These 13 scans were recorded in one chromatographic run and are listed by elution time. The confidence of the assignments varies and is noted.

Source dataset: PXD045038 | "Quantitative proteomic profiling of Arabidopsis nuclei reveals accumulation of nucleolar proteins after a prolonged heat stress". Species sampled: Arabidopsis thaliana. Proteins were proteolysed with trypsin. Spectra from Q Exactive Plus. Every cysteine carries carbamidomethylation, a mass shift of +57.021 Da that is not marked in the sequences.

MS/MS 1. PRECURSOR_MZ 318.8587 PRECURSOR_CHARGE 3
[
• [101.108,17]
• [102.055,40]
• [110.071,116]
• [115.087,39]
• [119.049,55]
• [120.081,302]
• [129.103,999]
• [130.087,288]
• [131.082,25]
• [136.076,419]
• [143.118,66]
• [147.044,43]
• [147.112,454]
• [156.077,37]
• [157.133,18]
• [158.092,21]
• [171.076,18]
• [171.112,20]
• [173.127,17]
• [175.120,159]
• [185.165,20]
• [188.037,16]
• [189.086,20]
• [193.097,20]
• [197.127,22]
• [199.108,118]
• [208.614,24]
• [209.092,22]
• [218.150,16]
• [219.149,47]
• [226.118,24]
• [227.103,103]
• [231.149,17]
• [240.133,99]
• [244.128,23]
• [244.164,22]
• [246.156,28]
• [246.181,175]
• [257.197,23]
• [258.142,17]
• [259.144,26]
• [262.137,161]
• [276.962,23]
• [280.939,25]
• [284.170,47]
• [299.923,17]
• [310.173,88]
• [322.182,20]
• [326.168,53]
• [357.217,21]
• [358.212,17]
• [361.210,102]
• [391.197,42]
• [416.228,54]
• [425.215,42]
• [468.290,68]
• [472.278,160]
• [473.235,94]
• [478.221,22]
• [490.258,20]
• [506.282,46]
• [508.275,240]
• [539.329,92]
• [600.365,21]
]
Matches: unknown

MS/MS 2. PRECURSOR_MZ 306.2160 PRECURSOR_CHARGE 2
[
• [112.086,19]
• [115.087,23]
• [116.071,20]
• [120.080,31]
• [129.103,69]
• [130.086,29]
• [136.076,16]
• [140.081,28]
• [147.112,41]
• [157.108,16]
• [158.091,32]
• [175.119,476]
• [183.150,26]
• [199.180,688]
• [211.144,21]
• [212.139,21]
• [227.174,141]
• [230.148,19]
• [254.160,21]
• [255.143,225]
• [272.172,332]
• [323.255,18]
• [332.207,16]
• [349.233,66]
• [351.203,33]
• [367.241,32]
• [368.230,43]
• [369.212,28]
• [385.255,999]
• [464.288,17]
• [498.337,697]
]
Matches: unassigned

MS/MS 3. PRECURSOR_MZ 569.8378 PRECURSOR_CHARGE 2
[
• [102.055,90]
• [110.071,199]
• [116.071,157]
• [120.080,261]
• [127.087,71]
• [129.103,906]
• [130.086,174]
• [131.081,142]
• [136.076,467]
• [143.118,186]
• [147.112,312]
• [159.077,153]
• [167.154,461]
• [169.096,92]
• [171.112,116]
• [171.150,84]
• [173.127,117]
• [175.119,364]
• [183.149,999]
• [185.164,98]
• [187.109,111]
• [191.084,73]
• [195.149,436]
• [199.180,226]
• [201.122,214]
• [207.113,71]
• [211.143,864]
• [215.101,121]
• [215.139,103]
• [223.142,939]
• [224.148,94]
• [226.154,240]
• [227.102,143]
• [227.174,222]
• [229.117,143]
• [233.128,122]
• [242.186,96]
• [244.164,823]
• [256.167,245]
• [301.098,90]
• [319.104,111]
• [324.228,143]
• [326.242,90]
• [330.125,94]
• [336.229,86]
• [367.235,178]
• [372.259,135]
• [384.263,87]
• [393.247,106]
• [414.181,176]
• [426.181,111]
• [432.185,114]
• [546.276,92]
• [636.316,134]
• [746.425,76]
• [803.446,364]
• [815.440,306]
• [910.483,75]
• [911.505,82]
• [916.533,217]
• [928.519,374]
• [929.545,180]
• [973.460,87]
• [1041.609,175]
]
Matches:
1) KVGYYRKPK (prob. 0.50)
Identified fragments: 147.112: y1 | 244.164: y2 | 372.259: y3 | 911.505: y7 | 129.103: y1-H2O | 130.086: y1-NH3 | 226.154: y2-H2O | 256.167: y4-NH3++ | 211.143: b2-NH3 | 136.076: Imm-Y

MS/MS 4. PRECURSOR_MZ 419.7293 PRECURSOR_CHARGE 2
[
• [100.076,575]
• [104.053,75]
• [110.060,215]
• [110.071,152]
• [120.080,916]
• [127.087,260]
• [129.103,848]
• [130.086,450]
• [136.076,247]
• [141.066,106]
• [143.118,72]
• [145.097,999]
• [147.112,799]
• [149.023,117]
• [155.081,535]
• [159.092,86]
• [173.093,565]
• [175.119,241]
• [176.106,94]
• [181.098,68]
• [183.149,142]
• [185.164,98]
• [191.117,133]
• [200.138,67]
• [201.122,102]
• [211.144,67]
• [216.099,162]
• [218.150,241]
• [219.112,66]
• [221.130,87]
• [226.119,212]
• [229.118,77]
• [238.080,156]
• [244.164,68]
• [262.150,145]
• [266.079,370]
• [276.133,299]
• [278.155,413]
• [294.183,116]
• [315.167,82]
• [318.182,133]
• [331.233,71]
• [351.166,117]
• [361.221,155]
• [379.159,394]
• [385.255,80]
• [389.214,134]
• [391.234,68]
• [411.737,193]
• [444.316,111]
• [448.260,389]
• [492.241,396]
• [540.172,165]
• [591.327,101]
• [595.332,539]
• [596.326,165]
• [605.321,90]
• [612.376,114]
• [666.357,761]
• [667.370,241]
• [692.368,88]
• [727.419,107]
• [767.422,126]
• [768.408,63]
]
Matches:
1) ATAFGLMK (prob. 0.99)
Modifications: none | Monoisotopic mass: 837.4419 Da | Precursor error: +2.6 ppm
Identified fragments: 147.112: y1 | 278.155: y2 | 391.234: y3 | 448.260: y4 | 595.332: y5 | 666.357: y6 | 767.422: y7 | 173.093: b2 | 129.103: y1-H2O | 130.086: y1-NH3 | 155.081: b2-H2O | 226.119: b3-H2O | 145.097: a2 | 191.117: AF-CO internal | 219.112: AF internal | 276.133: AFG internal | 318.182: FGL internal | 104.053: Imm-M | 120.080: Imm-F

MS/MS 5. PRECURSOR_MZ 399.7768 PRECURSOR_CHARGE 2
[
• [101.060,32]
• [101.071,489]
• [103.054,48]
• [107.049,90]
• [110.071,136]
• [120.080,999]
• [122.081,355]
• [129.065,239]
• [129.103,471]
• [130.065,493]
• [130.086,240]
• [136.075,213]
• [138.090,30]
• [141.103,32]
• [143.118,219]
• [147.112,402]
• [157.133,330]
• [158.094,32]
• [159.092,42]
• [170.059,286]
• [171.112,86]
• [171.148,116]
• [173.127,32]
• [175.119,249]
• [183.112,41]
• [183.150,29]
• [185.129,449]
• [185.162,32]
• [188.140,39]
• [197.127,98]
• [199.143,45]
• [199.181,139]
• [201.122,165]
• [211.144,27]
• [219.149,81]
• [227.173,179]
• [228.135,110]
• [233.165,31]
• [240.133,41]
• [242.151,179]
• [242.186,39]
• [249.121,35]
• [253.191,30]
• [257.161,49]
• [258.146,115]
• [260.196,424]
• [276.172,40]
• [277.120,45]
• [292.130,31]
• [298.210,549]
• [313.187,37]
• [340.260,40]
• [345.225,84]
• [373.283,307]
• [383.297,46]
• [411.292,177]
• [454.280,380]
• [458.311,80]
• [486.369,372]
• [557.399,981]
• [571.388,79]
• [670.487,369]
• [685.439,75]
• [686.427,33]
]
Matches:
1) GAIAILLK (prob. 0.95)
Modifications: none | Monoisotopic mass: 797.5375 Da | Precursor error: +2.0 ppm
Identified fragments: 147.112: y1 | 260.196: y2 | 373.283: y3 | 486.369: y4 | 557.399: y5 | 670.487: y6 | 129.065: b2 | 242.151: b3 | 313.187: b4 | 129.103: y1-H2O | 130.086: y1-NH3 | 242.186: y2-H2O | 101.071: a2 | 298.210: IAI internal | 340.260: ILL internal

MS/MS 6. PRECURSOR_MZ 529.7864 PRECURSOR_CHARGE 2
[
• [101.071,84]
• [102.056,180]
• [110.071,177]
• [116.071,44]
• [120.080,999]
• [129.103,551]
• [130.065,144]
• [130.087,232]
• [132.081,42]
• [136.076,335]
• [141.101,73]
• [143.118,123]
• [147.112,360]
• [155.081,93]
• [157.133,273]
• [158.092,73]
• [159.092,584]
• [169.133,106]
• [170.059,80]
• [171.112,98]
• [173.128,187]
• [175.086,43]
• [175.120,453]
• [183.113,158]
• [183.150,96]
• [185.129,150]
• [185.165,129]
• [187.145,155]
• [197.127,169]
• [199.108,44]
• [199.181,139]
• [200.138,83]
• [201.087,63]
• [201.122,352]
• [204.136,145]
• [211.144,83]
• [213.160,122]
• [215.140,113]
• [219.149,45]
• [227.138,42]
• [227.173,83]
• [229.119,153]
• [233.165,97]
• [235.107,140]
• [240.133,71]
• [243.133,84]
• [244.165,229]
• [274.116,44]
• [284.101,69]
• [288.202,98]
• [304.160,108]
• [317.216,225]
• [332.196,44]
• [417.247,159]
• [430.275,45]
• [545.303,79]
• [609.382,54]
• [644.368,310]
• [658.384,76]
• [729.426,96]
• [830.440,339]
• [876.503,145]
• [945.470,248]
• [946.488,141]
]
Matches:
1) LDWNLIER (prob. 0.99)
Modifications: none | Monoisotopic mass: 1057.5556 Da | Precursor error: +2.5 ppm
Identified fragments: 175.120: y1 | 304.160: y2 | 417.247: y3 | 644.368: y5 | 830.440: y6 | 945.470: y7 | 229.119: b2 | 158.092: y1-NH3 | 201.122: a2 | 102.056: Imm-E | 159.092: Imm-W

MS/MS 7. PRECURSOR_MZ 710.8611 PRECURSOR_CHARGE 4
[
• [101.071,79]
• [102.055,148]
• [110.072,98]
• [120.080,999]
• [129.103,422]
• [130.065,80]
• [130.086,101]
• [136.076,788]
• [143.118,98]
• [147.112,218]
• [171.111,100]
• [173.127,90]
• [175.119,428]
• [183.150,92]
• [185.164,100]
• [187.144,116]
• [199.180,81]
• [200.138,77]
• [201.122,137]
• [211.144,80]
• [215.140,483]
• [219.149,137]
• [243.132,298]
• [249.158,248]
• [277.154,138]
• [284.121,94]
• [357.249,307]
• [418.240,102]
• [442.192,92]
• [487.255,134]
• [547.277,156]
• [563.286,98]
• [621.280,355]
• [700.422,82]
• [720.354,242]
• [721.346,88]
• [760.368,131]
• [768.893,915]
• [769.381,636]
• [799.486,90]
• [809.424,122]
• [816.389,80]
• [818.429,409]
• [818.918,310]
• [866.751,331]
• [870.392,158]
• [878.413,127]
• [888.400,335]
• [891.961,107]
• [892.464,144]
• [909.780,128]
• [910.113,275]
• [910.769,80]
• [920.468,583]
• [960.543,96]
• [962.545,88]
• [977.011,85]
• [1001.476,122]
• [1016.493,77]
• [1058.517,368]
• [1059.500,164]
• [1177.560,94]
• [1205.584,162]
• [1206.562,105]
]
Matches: none found

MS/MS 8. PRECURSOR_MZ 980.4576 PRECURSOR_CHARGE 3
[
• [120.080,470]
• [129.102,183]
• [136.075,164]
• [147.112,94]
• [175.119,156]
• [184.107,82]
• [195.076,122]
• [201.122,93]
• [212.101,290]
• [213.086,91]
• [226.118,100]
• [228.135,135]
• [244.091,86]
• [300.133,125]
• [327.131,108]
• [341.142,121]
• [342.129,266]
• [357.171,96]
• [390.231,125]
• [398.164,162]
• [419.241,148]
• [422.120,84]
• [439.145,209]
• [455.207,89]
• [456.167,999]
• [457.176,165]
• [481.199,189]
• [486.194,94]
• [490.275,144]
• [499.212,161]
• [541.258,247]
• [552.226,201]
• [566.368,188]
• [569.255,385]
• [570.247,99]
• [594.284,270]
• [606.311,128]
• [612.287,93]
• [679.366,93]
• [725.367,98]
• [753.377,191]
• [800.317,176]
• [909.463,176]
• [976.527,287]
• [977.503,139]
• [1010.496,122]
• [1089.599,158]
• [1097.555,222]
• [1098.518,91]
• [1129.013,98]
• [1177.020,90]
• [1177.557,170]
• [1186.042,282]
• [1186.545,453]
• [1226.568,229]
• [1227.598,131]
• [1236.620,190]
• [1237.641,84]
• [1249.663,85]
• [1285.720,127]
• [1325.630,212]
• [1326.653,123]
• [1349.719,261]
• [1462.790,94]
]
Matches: no confident match
Part of the spectrum fits: DPNATIIM[Oxidation]LGTGTGIAPFR (2+), giving 175.119: y1 | 213.086: b2 | 327.131: b3 | 398.164: b4 | 419.241: y3 | 490.275: y4 | 499.212: b5 | 976.527: y10 | 1089.599: y11 | 1349.719: y13

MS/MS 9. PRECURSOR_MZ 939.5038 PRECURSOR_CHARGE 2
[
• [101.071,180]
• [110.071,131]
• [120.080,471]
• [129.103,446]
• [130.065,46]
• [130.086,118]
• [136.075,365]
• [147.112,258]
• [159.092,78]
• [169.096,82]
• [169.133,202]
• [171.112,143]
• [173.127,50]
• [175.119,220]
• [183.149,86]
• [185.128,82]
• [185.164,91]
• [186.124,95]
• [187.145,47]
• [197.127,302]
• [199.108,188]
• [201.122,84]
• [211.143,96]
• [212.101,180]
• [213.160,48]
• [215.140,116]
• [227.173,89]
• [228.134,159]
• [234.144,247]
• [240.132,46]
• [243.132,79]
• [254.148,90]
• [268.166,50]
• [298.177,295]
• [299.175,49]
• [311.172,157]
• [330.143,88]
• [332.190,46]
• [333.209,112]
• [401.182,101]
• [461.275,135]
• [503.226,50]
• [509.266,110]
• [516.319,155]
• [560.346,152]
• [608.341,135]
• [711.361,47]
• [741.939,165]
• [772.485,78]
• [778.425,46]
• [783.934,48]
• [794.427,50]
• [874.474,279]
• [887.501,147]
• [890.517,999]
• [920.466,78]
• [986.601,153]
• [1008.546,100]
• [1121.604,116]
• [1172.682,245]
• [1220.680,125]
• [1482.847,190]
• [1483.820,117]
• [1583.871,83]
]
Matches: unidentified

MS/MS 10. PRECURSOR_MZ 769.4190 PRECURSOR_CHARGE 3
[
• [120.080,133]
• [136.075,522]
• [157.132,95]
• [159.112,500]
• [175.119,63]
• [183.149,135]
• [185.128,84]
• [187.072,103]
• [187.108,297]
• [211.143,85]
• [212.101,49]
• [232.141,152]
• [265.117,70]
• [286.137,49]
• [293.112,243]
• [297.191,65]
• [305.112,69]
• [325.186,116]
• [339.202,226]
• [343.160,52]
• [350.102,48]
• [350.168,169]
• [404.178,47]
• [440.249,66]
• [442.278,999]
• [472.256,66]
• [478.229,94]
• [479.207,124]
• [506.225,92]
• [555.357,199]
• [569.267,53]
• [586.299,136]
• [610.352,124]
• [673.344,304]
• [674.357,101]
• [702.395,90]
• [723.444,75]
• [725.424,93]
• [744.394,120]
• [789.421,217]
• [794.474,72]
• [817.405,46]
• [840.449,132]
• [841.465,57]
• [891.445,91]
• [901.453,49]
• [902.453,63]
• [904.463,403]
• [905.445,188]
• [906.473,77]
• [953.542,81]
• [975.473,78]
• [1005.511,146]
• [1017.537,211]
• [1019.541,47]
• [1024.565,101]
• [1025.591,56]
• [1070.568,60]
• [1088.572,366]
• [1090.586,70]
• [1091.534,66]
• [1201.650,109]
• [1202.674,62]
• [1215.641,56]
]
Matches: unidentified
Part of the spectrum fits: GEVGYPGGIFNPLNFAPTQEAK (3+), giving 187.072: b2 | 286.137: b3 | 343.160: b4 | 506.225: b5 | 744.394: y7 | 1215.641: y11

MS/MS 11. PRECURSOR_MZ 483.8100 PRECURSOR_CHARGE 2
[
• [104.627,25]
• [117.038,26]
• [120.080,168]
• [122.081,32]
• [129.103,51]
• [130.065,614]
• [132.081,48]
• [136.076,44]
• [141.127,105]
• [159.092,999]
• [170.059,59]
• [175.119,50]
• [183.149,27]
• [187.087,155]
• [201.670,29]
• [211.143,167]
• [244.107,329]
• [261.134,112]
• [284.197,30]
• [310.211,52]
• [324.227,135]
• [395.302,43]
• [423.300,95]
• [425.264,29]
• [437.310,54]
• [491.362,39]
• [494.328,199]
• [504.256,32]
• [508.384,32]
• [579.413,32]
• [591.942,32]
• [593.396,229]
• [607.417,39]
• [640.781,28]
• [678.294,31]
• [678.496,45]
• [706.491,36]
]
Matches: unknown

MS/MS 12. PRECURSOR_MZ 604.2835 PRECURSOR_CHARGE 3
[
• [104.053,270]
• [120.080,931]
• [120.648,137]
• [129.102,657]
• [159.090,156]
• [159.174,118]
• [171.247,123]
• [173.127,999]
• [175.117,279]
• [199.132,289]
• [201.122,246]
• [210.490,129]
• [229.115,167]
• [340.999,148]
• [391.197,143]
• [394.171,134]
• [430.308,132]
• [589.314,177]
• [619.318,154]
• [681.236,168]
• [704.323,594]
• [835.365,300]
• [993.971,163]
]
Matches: no reliable match

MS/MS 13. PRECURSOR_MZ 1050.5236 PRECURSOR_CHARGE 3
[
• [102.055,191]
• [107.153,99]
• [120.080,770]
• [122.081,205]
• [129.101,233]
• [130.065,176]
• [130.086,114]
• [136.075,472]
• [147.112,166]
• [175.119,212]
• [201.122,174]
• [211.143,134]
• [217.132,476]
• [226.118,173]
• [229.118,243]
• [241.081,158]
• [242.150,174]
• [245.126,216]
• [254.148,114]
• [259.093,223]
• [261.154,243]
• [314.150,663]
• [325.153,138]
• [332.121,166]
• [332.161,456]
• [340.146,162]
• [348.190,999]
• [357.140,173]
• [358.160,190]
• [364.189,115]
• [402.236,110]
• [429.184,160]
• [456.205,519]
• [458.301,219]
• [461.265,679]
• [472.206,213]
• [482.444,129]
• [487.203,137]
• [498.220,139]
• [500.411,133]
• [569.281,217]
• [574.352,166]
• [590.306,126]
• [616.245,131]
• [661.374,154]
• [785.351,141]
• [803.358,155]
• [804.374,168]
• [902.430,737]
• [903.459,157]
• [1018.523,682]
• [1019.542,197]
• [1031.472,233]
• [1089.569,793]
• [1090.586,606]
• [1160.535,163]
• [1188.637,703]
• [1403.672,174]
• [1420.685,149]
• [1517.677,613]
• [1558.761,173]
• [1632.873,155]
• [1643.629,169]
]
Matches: unidentified